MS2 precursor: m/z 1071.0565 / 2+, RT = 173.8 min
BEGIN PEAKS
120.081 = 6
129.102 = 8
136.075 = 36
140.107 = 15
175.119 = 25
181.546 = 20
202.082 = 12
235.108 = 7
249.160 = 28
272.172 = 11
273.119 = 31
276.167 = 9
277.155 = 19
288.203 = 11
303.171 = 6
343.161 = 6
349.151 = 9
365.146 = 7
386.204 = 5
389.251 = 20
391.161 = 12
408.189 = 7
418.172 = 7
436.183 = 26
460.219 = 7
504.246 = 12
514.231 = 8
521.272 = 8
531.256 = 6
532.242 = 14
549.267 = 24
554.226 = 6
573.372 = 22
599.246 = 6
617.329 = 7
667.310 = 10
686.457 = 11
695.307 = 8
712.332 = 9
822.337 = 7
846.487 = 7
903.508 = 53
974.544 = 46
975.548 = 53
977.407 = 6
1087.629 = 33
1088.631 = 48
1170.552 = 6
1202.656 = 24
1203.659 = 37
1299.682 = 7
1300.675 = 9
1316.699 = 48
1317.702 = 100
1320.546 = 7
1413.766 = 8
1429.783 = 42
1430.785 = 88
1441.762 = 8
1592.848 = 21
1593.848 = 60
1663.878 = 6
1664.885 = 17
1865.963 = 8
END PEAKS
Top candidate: LYSNAYLNDLAGC[+57.0215]IK[+56.0262]TLR
Estimated probability: 90%
Modified residues: carbamidomethylation on C13 and propionylation on K15
Chemical formula: C95H153N25O29S
Monoisotopic mass: 2140.0987 Da
Error: -0.1 ppm
Matched intensity: 56%
Backbone bonds with an ion: 15 of 17
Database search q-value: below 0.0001
Species: Homo sapiens
Observed mass: 2140.098 Da
Peak labels: 175.119 is y1 | 288.203 is y2 | 389.251 is y3 | 573.372 is y4 | 686.457 is y5 | 846.487 is y6 | 903.508 is y7 | 974.544 is y8 | 1087.629 is y9 | 1202.656 is y10 | 1316.699 is y11 | 1429.783 is y12 | 1592.848 is y13 | 1663.878 is y14 | 277.155 is b2 | 549.267 is b5 | 712.332 is b6 | 1299.682 is y11-NH3 | 460.219 is b4-H2O | 531.256 is b5-H2O | 532.242 is b5-NH3 | 695.307 is b6-NH3 | 249.160 is a2 | 521.272 is a5 | 202.082 is int. SN | 235.108 is int. AY | 273.119 is int. SNA | 343.161 is int. LND | 349.151 is int. NAY | 365.146 is int. YSN | 436.183 is int. YSNA | 136.075 is imm. Y | 975.548 is y8 iso1 | 1300.675 is y11-NH3 iso1

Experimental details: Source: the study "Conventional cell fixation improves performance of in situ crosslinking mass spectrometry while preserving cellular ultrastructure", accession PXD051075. Organisms in this study: Escherichia coli and Homo sapiens. Sample conditions: strain: A549; material: cells; treatment: no fixation; dose: 1 mM labeling reagent; time: 30 min labeling; medium: Ham's F-12K with 10% FBS. Digestion of the proteins employed trypsin. The mass spectrometer used was Orbitrap Eclipse, with HCD as the fragmentation method.